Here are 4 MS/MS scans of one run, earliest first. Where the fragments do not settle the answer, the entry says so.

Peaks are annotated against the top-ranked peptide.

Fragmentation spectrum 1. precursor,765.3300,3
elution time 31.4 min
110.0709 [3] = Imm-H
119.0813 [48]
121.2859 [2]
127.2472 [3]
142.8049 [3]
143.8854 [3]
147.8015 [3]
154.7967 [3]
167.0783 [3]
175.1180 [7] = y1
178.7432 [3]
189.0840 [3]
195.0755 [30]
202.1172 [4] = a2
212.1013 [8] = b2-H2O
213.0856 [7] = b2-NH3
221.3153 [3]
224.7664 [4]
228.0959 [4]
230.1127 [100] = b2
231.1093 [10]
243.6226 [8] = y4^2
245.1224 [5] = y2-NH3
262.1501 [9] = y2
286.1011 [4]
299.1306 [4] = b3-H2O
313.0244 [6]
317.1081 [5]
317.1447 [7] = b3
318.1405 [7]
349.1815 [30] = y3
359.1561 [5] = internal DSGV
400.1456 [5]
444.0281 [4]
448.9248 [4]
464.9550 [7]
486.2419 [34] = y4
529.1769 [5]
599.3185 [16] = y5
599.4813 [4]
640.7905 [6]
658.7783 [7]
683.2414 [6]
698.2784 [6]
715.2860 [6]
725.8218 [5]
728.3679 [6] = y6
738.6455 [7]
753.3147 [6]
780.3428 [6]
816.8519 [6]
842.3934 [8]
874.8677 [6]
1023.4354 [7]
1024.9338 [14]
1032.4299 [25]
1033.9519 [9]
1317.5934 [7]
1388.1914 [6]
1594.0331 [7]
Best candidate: TQSN(deam)DTSLDSGVDMNELHSSR, leaning; else TQSNDTSLDSGVDMNELHSSR isolated at M+1, doubtful; else TQSNDTSLDSGVDMN(deam)ELHSSR, doubtful

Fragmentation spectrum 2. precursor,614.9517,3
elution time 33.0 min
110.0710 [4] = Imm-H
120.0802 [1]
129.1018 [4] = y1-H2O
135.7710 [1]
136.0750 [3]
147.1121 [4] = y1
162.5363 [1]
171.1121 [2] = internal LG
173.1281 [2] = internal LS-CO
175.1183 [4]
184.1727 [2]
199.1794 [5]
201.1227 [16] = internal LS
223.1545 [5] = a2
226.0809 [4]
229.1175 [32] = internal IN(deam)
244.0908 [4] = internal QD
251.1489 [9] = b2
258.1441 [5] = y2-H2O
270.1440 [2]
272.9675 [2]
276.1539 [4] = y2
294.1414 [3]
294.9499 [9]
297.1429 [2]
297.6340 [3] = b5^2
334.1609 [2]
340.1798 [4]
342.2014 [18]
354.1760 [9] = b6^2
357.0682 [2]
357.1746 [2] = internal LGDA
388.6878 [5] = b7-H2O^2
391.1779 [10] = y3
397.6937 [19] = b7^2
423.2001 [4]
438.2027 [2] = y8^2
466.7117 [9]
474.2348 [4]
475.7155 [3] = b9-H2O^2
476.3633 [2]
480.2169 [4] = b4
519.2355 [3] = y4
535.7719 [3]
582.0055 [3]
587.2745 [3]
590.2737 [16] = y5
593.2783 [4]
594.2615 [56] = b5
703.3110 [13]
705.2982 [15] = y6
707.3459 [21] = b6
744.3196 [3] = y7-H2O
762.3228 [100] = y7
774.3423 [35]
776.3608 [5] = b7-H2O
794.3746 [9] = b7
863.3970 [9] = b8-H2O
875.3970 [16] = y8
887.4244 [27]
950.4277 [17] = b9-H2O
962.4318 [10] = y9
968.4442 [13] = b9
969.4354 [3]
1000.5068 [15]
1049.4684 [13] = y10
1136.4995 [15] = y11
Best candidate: HIN(deam)NNLSSSLGDAQDEK, tentative; else HINN(deam)NLSSSLGDAQDEK, tentative

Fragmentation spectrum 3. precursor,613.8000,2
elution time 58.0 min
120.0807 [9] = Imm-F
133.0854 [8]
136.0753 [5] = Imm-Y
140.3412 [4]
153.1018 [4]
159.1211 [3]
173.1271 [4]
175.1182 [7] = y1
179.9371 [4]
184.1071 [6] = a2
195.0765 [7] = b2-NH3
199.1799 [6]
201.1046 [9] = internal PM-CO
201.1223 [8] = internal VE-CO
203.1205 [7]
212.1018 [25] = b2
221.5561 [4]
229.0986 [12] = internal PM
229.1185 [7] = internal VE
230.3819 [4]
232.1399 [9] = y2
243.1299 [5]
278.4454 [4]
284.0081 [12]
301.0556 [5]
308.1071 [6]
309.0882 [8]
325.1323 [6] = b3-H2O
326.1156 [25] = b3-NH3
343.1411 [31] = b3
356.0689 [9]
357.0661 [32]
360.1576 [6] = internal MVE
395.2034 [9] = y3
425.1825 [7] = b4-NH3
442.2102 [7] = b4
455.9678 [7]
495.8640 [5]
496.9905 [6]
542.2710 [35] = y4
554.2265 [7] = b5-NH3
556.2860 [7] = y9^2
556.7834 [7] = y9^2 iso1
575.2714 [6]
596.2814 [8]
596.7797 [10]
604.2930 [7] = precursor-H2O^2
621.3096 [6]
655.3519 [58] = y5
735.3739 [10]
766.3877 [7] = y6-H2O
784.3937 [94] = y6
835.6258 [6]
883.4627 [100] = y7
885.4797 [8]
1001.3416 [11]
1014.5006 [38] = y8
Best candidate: NPMVELFYGR isolated at M+1, fairly confident
Explained intensity: 72%

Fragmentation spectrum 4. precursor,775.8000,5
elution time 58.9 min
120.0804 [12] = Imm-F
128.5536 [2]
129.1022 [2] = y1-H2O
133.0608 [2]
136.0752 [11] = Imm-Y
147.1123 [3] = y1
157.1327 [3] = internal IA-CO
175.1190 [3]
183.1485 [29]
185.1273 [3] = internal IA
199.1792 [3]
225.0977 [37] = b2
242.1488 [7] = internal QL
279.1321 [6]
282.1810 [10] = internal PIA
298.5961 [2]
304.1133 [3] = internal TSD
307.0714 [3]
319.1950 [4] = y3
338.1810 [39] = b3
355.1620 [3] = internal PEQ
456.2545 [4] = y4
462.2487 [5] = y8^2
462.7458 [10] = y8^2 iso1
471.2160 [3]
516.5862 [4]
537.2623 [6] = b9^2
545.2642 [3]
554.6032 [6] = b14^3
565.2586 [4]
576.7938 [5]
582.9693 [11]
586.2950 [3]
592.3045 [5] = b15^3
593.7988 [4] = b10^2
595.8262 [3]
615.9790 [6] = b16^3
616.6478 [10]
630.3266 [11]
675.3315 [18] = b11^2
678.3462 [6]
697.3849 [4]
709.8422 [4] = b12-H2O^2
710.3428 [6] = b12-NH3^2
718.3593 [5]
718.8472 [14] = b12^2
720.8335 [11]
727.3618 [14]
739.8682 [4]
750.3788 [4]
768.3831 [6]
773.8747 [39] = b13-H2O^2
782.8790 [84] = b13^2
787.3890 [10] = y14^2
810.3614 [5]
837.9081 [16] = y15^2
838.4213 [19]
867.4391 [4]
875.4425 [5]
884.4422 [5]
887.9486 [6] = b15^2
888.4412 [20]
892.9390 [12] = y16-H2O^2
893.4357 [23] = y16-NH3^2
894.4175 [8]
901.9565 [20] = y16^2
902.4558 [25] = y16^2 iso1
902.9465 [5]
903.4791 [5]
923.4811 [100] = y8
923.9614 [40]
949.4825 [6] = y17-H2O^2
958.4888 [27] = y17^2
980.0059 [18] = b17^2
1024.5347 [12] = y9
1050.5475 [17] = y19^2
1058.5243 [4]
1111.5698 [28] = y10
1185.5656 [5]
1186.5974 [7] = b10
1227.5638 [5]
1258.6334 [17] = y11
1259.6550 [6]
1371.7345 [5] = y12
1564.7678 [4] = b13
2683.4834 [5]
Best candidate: SHIPEQLMHIYSQPIAILQTSDLFSTPEQLHTAK isolated at M+1, fairly confident
Explained intensity: 70%

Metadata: Taxon: Homo sapiens. Digestion was done with trypsin. Peptides were fragmented with HCD.